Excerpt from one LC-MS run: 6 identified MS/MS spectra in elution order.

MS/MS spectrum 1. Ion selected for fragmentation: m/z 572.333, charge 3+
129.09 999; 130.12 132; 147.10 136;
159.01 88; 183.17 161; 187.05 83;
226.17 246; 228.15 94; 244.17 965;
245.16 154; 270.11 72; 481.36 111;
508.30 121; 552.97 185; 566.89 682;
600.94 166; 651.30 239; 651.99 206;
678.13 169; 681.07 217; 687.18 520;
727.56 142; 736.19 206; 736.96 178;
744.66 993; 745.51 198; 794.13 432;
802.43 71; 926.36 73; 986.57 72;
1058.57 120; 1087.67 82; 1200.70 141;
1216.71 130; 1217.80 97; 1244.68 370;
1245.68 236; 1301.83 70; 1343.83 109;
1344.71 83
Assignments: 147.10: y1; 244.17: y2; 986.57: y9; 1087.67: y10; 1200.70: y11; 600.94: y11 2+; 1301.83: y12; 651.30: y12 2+; 744.66: y13 2+; 794.13: y14 2+; 228.15: b2; 687.18: b12 2+; 129.09: y1-H2O; 226.17: y2-H2O; 678.13: b12-H2O 2+; 727.56: b13-H2O 2+; 159.01: W immonium
Proposed sequence: KVWTITSVRAETVPK
Est. probability: 0.99
Elemental formula: C78H131N21O22
Share of listed intensity explained: 58%
Cleavages seen: 9 of 14

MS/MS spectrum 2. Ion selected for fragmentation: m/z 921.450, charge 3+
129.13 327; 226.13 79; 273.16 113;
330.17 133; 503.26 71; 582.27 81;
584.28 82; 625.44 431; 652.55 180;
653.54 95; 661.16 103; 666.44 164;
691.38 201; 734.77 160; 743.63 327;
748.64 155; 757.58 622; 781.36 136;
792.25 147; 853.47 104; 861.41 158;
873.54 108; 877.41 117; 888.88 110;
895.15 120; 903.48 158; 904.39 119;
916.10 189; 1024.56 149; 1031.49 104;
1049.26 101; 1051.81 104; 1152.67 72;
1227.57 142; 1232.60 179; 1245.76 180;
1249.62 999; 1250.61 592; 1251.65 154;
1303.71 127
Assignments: 503.26: y4; 666.44: y5; 781.36: y6; 1024.56: y9; 1152.67: y10; 1249.62: y11; 625.44: y11 2+; 916.10: y16 2+; 1051.81: y19 2+; 1245.76: y23 2+; 873.54: y24 3+; 273.16: b3; 330.17: b4; 861.41: b9; 1303.71: b13; 652.55: b13 2+; 757.58: b15 2+; 1049.26: b21 2+; 792.25: b23 3+; 129.13: y1-H2O; 1232.60: y11-NH3; 1250.61: y11 13C
Proposed sequence: SGKGPSFAEAKENPLPQGSVDYNNQK
Est. probability: 0.90
Elemental formula: C119H184N34O42
Share of listed intensity explained: 69%
Cleavages seen: 14 of 25

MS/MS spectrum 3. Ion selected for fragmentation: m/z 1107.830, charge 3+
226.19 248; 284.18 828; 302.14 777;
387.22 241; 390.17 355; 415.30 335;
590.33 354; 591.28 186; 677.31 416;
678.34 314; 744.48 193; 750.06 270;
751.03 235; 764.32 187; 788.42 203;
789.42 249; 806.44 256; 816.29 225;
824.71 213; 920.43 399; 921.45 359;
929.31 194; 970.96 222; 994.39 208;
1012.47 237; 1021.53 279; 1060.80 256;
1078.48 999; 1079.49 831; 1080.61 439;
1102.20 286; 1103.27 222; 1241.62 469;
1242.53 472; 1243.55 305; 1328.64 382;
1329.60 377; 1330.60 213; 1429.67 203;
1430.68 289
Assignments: 390.17: y3; 590.33: y5; 677.31: y6; 806.44: y7; 920.43: y8; 1021.53: y9; 1078.48: y10; 1241.62: y11; 1429.67: y13; 302.14: b3; 415.30: b4; 1012.47: b9; 788.42: y7-H2O; 789.42: y7-NH3; 284.18: b3-H2O; 387.22: a4; 1328.64: y12 or b12; 1102.20: precursor-H2O 3+; 1079.49: y10 13C
Proposed sequence: TSLLPKDQECVNSCASSETSYGTNESSLNEK
Est. probability: 0.90
Elemental formula: C134H217N37O57S2
Share of listed intensity explained: 59%
Cleavages seen: 12 of 30

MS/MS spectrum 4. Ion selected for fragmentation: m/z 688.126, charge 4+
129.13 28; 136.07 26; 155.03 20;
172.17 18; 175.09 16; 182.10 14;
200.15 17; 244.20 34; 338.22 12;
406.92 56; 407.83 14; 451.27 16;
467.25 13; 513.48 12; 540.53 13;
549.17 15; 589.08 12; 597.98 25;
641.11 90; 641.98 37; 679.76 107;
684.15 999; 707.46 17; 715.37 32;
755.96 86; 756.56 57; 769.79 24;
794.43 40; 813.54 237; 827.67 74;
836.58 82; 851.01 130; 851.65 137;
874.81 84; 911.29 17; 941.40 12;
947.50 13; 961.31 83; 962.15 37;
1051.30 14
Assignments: 715.37: y5; 406.92: y6 2+; 827.67: y14 2+; 755.96: y19 3+; 813.54: y21 3+; 851.01: y22 3+; 874.81: y23 3+; 641.11: b18-H2O 3+ or b18-NH3 3+; 136.07: Y immonium
Proposed sequence: QALGDKIVRDIRPGAAFEPTYIYR
Est. probability: 0.99
Elemental formula: C125H197N35O35
Share of listed intensity explained: 29%
Cleavages seen: 7 of 23

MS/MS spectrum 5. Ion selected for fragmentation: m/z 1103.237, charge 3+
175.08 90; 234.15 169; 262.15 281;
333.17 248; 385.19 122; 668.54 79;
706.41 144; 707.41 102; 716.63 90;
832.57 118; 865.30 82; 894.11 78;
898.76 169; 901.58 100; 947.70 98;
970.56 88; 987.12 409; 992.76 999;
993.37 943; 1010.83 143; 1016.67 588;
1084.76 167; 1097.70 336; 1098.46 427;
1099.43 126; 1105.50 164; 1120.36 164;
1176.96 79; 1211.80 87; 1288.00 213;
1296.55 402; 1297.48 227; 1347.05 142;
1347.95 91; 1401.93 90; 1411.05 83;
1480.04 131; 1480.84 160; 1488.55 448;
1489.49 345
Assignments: 175.08: y1; 1084.76: y19 2+; 1120.36: y20 2+; 1176.96: y21 2+; 1296.55: y24 2+; 1347.05: y25 2+; 1411.05: y26 2+; 1488.55: y28 2+; 1016.67: y29 3+; 262.15: b2; 333.17: b3; 234.15: a2; 992.76: y28 3+ or b20-H2O 2+
Proposed sequence: NFAPGETPAAIANSSGQPYQPLREVLPGNRR
Est. probability: 0.90
Elemental formula: C144H227N45O45
Share of listed intensity explained: 43%
Cleavages seen: 9 of 30

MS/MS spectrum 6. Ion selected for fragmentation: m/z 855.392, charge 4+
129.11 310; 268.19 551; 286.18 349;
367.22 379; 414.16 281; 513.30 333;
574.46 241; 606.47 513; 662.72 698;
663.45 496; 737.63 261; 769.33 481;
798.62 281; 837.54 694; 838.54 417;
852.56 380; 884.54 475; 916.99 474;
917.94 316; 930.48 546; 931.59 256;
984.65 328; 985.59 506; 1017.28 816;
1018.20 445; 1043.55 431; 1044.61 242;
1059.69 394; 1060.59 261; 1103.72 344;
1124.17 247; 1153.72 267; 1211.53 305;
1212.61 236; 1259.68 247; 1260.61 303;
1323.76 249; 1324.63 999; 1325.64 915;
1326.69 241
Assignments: 268.19: y4 2+; 663.45: y5; 1211.53: y10; 606.47: y10 2+; 852.56: y14 2+; 916.99: y15 2+; 1059.69: y18 2+; 1124.17: y19 2+; 930.48: b9; 129.11: y1-H2O; 737.63: b14 2+ or y12 2+; 1043.55: y8 or b10; 931.59: b9 13C; 1212.61: y10 13C
Proposed sequence: KVTGNEMLGLEEGDLEDDFDPAQHDQLM[Oxidation]QK
Est. probability: 0.90
Elemental formula: C143H224N38O55S2
Share of listed intensity explained: 33%
Cleavages seen: 8 of 29

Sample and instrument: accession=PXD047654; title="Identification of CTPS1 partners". The biological material was derived from Homo sapiens. The study asks which proteins associate with the CTP synthetase CTPS1. GFP-tagged CTPS1 or GFP alone was stably expressed in CTPS1-knockout HEK293T cells and pulled down with anti-GFP beads for interactor identification by LC-MS/MS, with four independent samples per bait. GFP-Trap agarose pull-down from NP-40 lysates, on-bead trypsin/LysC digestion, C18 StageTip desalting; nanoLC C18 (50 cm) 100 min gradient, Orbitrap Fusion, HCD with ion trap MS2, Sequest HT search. The sample: strain: HEK293T; material: cells; extract: GFP-Trap immunoprecipitate, on-bead tryptic digest. The digesting enzyme was trypsin. Instrument: Orbitrap Fusion, HCD. Fragment m/z values are accurate only to about 0.5.